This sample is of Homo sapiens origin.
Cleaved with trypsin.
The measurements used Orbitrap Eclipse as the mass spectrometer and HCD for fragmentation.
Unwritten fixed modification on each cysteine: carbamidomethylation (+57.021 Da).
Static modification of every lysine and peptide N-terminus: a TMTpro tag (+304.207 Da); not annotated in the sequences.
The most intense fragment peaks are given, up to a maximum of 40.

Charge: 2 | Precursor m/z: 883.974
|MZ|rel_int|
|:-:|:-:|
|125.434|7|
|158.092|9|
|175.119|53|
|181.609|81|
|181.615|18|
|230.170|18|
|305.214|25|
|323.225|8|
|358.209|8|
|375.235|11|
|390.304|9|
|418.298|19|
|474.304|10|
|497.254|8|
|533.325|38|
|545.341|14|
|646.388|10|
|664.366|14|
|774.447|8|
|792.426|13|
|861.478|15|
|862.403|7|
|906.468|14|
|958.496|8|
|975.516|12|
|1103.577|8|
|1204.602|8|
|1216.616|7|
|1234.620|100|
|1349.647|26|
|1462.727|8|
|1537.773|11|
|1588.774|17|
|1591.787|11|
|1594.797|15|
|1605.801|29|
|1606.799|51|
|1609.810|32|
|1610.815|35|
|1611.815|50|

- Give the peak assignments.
  y1+ +R at 175.119, y3+ +SL at 375.235, y4+ +V at 474.304, y5+ +A at 545.341, y6+ +T at 646.388, y7+ +Q at 774.447, y8+ +S at 861.478, y9+ +N at 975.516, y10+ +Q at 1103.577, y11+ +M at 1234.620, y12+ +D at 1349.647, b1+ +L at 418.298, b2+ +D at 533.325, b3+ +M at 664.366, b4+ +Q at 792.426, b5+ +N at 906.468, y1-NH3+ at 158.092, y3-NH3+ at 358.209, y9-NH3+ at 958.496, y11-H2O+ at 1216.616, b8-H2O+ at 1204.602, b11-NH3+ at 1462.727, a1+ at 390.304, tag ion at 305.214

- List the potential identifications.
  LDMQNSQTAVSLR (99%)

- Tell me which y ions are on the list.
  y1, y3, y4, y5, y6, y7, y8, y9, y10, y11 and y12.

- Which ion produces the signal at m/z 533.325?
  m/z 533.325 is due to b2+, that is, the first 2 residues (LD), charge 1+.

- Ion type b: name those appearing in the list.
  b1, b2, b3, b4 and b5.